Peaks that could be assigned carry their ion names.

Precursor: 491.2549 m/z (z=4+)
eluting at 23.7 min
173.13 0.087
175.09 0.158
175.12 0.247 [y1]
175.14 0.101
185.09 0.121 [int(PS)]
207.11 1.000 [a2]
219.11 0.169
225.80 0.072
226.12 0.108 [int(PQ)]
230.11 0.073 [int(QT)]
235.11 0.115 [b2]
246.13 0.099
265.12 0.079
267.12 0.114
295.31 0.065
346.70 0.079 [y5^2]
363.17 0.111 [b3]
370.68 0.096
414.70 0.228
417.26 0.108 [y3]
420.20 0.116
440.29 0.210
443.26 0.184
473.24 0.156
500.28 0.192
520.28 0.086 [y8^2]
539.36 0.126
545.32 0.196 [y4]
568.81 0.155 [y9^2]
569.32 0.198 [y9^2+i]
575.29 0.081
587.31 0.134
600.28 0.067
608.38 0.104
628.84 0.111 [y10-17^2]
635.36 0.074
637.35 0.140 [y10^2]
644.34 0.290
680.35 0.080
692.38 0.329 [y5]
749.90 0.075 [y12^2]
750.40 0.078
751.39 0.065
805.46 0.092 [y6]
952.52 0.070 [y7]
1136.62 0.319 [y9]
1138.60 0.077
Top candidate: SFQTPQHPSFLFQNKR [very strong]
Chemical formula: C90H132N26O24 | Calculated monoisotopic mass: 1960.9908 Da | Mass error: -0.1 ppm | Share of listed intensity explained: 53% | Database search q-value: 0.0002 | Measured neutral mass: 1960.990 Da

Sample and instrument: The origin of the sample is Mustela nigripes. Sample details: material: semen (pooled by diet group); method: C18 nanoLC 60 min, Orbitrap Exploris 480, data-dependent acquisition. Proteins were subjected to digestion with trypsin.